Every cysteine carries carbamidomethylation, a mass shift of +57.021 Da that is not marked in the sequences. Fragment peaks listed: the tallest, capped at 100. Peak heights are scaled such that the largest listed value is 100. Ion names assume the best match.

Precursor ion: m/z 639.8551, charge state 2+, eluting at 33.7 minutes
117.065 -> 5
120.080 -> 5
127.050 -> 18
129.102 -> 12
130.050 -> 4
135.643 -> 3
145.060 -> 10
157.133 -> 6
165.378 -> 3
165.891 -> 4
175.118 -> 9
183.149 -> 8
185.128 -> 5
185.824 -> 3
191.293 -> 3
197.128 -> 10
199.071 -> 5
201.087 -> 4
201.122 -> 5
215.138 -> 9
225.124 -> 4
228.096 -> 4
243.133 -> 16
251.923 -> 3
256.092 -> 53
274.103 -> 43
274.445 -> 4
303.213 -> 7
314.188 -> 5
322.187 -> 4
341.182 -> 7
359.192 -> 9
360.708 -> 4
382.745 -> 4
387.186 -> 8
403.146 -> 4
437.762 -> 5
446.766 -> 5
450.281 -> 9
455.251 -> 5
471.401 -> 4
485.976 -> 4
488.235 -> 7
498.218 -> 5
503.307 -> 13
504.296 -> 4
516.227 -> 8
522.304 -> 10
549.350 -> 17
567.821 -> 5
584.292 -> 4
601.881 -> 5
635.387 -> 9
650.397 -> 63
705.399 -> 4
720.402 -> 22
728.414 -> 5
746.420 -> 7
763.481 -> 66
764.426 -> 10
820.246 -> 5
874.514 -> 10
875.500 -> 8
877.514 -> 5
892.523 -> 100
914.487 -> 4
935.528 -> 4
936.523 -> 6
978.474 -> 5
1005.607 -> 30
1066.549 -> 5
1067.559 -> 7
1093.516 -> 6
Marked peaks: 303.213: y2, 450.281: y3, 549.350: y4, 650.397: y5, 763.481: y6, 892.523: y7, 446.766: y7++, 1005.607: y8, 503.307: y8++, 145.060: b2, 274.103: b3, 387.186: b4, 516.227: b5, 129.102: y1-H2O, 874.514: y7-H2O, 875.500: y7-NH3, 437.762: y7-H2O++, 127.050: b2-H2O, 256.092: b3-H2O, 498.218: b5-H2O, 117.065: a2, 359.192: a4, 488.235: a5, 197.128: int(LT-H2O), 201.122: int(TV), 215.138: int(LT), 225.124: int(EI-H2O), 243.133: int(EI), 120.080: imm F
Rank 1: GSEIELTVFRK (very strong, 99%)
Chemical formula: C57H95N15O18 | Calculated monoisotopic mass: 1277.6980 Da | Matched intensity: 70% | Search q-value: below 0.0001 | Protein: Carboxyl-terminal processing peptidase-3 (Fjoh_0529, A5FMK9) | Position in protein: 162-172 | Taxon: Flavobacterium johnsoniae | Order taken from the database: G1-S2, R10-K11

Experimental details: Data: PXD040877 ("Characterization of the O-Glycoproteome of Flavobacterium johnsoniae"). The sample derives from Flavobacterium johnsoniae UW101. Sample conditions: strain: UW101; extract: SDS-PAGE gel bands, trypsin digest. Protease: trypsin. Spectra were acquired on Orbitrap Fusion Lumos.